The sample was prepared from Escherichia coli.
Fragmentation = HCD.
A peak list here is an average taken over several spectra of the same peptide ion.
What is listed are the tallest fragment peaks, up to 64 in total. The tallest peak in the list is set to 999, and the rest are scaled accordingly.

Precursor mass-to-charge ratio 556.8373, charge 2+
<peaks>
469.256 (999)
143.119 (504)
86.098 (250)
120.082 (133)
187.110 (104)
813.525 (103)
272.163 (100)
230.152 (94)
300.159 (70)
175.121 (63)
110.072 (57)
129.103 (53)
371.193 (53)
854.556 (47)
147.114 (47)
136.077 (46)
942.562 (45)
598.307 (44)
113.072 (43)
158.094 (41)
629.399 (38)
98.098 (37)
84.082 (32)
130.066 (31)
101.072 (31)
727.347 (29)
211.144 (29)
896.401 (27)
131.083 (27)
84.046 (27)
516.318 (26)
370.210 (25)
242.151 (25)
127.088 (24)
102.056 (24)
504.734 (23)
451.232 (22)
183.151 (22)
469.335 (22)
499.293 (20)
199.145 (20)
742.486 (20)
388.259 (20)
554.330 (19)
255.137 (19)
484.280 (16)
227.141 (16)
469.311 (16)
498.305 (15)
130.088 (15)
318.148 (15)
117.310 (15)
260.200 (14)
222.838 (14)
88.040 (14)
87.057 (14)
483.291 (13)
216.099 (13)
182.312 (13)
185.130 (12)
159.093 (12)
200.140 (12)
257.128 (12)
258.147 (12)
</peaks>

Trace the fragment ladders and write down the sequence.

The precursor m/z of 556.8373 at charge 2+ translates to a neutral mass of 1111.660 Da.

y ions, from the C-terminus, starting at water plus a proton (19.018):
y1 147.114: +128.096 = K
y2 260.200: +113.086 = L/I
y3 388.259: +128.059 = Q
y4 516.318: +128.059 = Q
y5 629.399: +113.081 = L/I
y6 742.486: +113.087 = L/I
y7 813.525: +71.039 = A
y8 942.562: +129.037 = E
Delta mass, final y ion to intact peptide (MH+): 170.11 = possibly A + V, or G + L/I (order not shown)

Series: b; read from: N-terminus; start: a proton (1.007):
b2 300.159: +299.152 = possibly L/I + W (order not shown)
b3 371.193: +71.034 = A
b4 484.280: +113.087 = L/I

Sequence with mass gaps: [170.11]EALLQQLK. Each L may be isoleucine.

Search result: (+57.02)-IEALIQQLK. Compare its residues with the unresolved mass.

170.11 Da is (+57.02)-I, whose residues add up to 170.106.
The peptide's calculated mass is 1111.660 Da.

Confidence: almost certain, 99%
Assigned peaks: 84.046 [immonium E-H2O] | 84.082 [immonium K-NH3] | 86.098 [immonium L/I] | 101.072 [immonium Q] | 102.056 [immonium E] | 129.103 [y1-H2O] | 130.088 [y1-NH3] | 143.119 [a1] | 147.114 [y1] | 260.200 [y2] | 272.163 [a2] | 300.159 [b2] | 370.210 [int(IQQ)] | 371.193 [b3] | 388.259 [y3] | 483.291 [int(LIQQ)] | 484.280 [b4] | 498.305 [y4-H2O] | 499.293 [y4-NH3] | 516.318 [y4] | 629.399 [y5] | 742.486 [y6] | 813.525 [y7] | 942.562 [y8]